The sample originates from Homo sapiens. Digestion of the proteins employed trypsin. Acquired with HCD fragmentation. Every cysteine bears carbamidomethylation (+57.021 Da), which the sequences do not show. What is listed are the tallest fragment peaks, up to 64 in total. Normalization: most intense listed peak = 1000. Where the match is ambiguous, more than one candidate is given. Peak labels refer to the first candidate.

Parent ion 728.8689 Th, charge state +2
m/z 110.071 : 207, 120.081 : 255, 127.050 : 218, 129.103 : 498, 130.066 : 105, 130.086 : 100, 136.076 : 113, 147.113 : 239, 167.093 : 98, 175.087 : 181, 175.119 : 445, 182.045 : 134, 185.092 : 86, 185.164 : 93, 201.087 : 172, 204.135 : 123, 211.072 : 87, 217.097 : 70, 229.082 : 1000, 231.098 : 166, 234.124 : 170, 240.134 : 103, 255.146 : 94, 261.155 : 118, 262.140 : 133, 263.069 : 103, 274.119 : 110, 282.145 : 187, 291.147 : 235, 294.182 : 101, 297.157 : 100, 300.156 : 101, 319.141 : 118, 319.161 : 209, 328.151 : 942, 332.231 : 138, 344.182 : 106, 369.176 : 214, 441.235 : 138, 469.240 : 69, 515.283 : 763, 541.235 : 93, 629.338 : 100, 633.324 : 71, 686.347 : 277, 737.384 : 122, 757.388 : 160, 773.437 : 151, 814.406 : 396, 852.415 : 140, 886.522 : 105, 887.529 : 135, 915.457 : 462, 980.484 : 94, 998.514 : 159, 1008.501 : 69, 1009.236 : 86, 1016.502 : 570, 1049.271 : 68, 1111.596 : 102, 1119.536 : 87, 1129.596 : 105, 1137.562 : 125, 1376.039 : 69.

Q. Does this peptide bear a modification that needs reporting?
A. Yes. Modification list: acetylation on the N-terminus.

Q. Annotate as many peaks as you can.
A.
y1 +K 147.113
y2 +D 262.140
y3 +G 319.161
y5 +PV 515.283
y7 +GN 686.347
y8 +A 757.388
y9 +G 814.406
y10 +T 915.457
y11 +T 1016.502
y12 +L 1129.596
b2 +[Acetyl]-AD 229.082
b3 +V 328.151
b4 +L 441.235
y1-H2O 129.103
y1-NH3 130.086
b2-H2O 211.072
a2 201.087
a3 300.156
int PVGD 369.176

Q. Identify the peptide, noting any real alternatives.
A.
* [Acetyl]-ADVLTTGAGNPVGDK | 0.99

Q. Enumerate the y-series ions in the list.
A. y1, y2, y3, y5, y7, y8, y9, y10, y11 and y12.

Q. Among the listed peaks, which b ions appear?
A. b2, b3 and b4.

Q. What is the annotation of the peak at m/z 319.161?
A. The m/z 319.161 peak is y3, meaning the last 3 residues (GDK), charge 1+.

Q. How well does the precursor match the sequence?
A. Theoretical m/z 728.8675; mass error +1.9 ppm.